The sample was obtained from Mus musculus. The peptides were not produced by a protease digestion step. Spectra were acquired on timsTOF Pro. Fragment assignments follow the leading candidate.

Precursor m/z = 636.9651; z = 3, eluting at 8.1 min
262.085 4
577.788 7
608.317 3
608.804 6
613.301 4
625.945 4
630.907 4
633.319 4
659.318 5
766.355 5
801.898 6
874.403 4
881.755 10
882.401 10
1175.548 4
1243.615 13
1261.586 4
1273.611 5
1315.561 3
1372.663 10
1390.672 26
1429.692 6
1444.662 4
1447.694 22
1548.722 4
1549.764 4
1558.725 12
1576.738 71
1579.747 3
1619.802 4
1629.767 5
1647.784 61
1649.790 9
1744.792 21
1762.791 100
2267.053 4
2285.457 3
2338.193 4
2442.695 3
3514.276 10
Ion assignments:
659.318,b5
1243.615,b10
1390.672,b11
1447.694,b12
1576.738,b13
1647.784,b14
1762.791,b15
613.301,b10-H2O(2+)
1372.663,b11-H2O
1429.692,b12-H2O
1558.725,b13-H2O
1629.767,b14-H2O
1744.792,b15-H2O
Candidates:
  ENMKRKQNDVFGEADQ (very likely, 90%)
Modified residues: none | Formula: C78H125N25O29S | Theoretical neutral mass: 1907.8796 Da | Error: -3.2 ppm | Bond coverage: 7 of 15 | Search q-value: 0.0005 | Observed mass: 1907.873 Da | Residues the ladder does not order: E1-R5, K6-V10